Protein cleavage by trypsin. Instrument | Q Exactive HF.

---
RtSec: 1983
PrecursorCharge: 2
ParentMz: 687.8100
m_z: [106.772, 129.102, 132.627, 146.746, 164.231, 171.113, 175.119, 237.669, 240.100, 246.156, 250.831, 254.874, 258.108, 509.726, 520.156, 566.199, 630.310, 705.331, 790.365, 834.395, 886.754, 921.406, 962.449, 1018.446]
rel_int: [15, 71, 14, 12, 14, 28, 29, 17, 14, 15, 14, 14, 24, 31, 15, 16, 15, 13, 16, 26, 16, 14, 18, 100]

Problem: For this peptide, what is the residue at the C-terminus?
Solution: R, arginine.

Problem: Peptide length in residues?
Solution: 12 residues long.

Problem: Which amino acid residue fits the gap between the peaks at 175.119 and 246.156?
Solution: Gap 71.037: alanine (A), residue mass 71.037.

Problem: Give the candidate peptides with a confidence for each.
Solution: QEVPMC[Carbamidomethyl]TGPEAR
Conf.: very strong

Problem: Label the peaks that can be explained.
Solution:
175.119 → y1
240.100 → b2-H2O
246.156 → y2
258.108 → b2
509.726 → y9 2+
1018.446 → y9

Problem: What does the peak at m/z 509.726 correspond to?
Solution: m/z 509.726: y9 2+, the last 9 residues (PMCTGPEAR), charge 2+.

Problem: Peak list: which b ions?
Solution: b2.